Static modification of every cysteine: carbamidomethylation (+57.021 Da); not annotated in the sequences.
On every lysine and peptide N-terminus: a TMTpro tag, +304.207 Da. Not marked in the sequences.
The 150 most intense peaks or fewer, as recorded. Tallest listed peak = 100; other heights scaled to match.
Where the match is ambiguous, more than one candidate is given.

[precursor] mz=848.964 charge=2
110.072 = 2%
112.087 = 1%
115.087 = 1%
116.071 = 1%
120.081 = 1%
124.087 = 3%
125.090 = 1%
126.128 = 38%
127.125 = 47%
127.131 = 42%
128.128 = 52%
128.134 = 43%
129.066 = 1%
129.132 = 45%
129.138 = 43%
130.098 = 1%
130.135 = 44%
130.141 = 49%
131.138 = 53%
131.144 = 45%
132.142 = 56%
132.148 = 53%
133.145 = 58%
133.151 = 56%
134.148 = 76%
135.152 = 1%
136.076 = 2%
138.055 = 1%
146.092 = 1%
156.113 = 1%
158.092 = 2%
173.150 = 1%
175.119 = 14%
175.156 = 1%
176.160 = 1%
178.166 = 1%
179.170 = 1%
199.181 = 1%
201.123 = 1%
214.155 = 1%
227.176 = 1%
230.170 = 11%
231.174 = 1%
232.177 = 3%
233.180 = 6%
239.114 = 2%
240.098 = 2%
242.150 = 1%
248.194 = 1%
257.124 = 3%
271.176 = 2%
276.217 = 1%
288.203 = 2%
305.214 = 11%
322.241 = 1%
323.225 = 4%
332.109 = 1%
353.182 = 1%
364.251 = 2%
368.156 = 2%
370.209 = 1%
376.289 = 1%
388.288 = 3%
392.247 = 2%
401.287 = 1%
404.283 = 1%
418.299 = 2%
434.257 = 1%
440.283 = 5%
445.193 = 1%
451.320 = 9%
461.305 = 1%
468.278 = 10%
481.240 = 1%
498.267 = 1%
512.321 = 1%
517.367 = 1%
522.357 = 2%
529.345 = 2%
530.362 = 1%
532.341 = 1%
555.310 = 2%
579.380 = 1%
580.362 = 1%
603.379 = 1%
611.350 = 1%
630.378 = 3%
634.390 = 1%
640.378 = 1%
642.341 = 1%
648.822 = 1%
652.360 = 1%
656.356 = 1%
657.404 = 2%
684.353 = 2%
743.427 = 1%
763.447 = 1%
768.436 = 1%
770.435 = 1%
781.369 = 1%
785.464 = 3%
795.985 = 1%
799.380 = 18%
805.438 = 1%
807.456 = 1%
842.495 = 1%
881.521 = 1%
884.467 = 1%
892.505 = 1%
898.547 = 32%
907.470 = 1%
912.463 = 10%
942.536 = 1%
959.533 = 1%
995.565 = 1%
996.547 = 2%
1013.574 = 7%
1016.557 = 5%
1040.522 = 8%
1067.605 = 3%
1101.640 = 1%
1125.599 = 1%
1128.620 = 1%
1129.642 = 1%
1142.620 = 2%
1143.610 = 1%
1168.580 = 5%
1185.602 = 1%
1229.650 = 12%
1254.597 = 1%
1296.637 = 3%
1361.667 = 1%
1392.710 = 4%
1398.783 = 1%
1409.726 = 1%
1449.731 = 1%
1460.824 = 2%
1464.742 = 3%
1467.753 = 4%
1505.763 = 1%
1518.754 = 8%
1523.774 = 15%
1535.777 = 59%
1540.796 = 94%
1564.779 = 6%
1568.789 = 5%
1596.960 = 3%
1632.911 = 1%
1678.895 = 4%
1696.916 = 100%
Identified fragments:
175.119: y1
288.203: y2
401.287: y3
529.345: y4
657.404: y5
785.464: y6
898.547: y7
1013.574: y8
1142.620: y9
1229.650: y10
468.278: b1
555.310: b2
684.353: b3
799.380: b4
912.463: b5
1040.522: b6
1168.580: b7
1296.637: b8
1409.726: b9
158.092: y1-NH3
271.176: y2-NH3
512.321: y4-NH3
640.378: y5-NH3
768.436: y6-NH3
881.521: y7-NH3
995.565: y8-H2O
996.547: y8-NH3
1125.599: y9-NH3
781.369: b4-H2O
440.283: a1
656.356: a3
884.467: a5
1696.916: prec
332.109: SED internal
370.209: IQQ internal
445.193: SEDI internal
498.267: IQQQ internal
112.087: immonium R-NH3
136.076: immonium Y
305.214: tag ion
126.128: tag reporter
127.125: tag reporter
127.131: tag reporter
128.128: tag reporter
128.134: tag reporter
129.132: tag reporter
129.138: tag reporter
130.135: tag reporter
130.141: tag reporter
131.138: tag reporter
131.144: tag reporter
132.142: tag reporter
132.148: tag reporter
133.145: tag reporter
133.151: tag reporter
134.148: tag reporter
135.152: tag reporter
Assignment: YSEDIQQQIIR
Match confidence: 99%
Modified residues: only the fixed ones | Chemical formula: C68[13C]7H122N18[15N]2O24 | Monoisotopic mass: 1695.9116 Da | Matched intensity: 76% | Bonds covered: 10 of 10 | Observed mass: 1695.913 Da | Stretches of unproven order: none

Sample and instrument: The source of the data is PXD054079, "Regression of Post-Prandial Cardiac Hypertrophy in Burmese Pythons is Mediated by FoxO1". Taxon: Python bivittatus. Proteins were subjected to digestion with trypsin. Recorded on Q Exactive HF-X. Fragment peaks have been charge-reduced to 1+ wherever their charge could be determined.